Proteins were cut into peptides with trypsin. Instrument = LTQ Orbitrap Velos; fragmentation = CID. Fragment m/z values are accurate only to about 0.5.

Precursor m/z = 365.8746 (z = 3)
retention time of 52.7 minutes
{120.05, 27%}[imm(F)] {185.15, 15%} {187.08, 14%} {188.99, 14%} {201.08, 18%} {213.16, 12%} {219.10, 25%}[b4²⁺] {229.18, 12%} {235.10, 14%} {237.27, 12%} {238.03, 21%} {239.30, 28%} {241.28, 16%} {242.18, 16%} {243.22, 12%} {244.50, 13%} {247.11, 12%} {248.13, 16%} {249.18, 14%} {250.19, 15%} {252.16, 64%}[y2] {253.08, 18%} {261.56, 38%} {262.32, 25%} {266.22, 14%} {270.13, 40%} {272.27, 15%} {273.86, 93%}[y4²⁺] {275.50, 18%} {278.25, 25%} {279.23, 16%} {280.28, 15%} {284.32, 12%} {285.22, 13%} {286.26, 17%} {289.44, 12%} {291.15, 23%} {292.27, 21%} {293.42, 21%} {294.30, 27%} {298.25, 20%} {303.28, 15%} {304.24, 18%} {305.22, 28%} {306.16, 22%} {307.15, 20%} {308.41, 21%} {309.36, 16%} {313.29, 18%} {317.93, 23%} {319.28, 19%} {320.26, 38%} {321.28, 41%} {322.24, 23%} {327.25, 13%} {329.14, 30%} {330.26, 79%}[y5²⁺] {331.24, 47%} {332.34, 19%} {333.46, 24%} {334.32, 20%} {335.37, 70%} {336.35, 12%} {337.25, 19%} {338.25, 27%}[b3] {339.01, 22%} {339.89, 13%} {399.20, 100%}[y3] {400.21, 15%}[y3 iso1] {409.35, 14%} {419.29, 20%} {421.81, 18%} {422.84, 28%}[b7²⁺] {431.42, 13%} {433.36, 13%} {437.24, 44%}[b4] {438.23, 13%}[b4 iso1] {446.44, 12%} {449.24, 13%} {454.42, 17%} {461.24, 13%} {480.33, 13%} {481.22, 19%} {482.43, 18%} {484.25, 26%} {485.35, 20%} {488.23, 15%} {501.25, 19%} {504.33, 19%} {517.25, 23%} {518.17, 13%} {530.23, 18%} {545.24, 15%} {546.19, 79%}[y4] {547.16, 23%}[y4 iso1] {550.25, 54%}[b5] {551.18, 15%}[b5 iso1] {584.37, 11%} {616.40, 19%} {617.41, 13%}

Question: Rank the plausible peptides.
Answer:
#1 LHSVLFM(ox)AR(+6)	90%

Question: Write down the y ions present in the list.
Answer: y2, y3, y4 and y5.

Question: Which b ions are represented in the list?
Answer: b3, b4, b5 and b7.